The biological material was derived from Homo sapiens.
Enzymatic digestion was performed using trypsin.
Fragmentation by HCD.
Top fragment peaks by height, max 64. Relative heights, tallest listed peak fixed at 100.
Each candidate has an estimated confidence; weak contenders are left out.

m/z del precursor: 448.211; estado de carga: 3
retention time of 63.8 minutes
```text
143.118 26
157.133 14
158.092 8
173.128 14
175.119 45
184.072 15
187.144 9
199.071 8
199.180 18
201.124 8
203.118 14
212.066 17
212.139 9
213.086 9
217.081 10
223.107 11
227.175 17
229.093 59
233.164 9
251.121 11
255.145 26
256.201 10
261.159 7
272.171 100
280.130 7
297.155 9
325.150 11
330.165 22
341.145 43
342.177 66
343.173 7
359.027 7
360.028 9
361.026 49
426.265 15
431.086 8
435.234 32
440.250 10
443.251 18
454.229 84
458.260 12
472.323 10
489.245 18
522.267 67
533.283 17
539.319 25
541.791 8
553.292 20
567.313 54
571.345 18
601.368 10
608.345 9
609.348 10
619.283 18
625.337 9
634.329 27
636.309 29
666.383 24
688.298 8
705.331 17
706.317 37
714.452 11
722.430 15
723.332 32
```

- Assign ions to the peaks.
  175.119 (y1+) | 272.171 (y2+) | 435.234 (y3+) | 522.267 (y4+) | 636.309 (y5+) | 229.093 (b2+) | 342.177 (b3+) | 489.245 (b4+) | 158.092 (y1-NH3+) | 255.145 (y2-NH3+) | 619.283 (y5-NH3+) | 705.331 (y6-H2O+) | 706.317 (y6-NH3+) | 212.066 (b2-NH3+) | 325.150 (b3-NH3+) | 233.164 (int IF-CO) | 261.159 (int IF)

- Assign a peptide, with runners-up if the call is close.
  NNIFMSNSYPR
Confidence: 0.99
Alternative assignments: none found

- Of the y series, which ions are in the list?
  y1, y2, y3, y4 and y5.

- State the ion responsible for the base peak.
  The ion at m/z 272.171 is y2+, corresponding to the last 2 residues (PR), charge 1+.

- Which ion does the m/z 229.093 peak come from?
  The ion b2+ accounts for m/z 229.093: the first 2 residues (NN), charge 1+.

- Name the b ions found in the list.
  b2, b3 and b4.